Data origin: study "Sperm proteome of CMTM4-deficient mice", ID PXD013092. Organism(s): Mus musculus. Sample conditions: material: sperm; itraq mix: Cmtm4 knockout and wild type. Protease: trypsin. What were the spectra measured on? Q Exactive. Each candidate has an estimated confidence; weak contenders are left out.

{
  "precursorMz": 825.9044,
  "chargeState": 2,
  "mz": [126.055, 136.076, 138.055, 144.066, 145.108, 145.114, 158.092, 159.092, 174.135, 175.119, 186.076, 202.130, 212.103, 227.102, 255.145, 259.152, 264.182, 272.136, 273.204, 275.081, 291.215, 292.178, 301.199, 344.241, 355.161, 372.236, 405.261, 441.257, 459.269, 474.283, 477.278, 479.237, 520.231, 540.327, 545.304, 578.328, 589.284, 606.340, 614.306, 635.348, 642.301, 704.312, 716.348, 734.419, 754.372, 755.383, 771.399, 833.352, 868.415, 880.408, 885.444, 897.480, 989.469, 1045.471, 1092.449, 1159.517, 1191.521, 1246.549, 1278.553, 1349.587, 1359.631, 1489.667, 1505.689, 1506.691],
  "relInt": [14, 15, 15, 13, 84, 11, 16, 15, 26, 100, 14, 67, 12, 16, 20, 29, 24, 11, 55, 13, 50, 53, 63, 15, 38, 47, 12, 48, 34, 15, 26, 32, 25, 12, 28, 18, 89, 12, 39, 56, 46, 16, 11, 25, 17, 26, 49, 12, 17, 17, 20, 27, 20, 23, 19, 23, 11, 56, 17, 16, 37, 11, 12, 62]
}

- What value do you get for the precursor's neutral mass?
  It is 1649.794 Da, since (m/z − 1.00728) × 2 gives that value.

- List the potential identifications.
  [iTRAQ4plex]-FLSNC[Carbamidomethyl]NPEQLER, very strong, 99%

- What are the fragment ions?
  145.108 (tag ion); 158.092 (y1-NH3); 175.119 (y1); 264.182 (a1); 292.178 (b1); 355.161 (internal-PEQ); 405.261 (b2); 474.283 (b3-H2O); 545.304 (y4); 606.340 (b4); 754.372 (y6-NH3); 771.399 (y6); 868.415 (y7-NH3); 880.408 (b6); 885.444 (y7); 1045.471 (y8); 1159.517 (y9); 1246.549 (y10); 1359.631 (y11)

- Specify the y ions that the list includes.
  y1, y4, y6, y7, y8, y9, y10 and y11.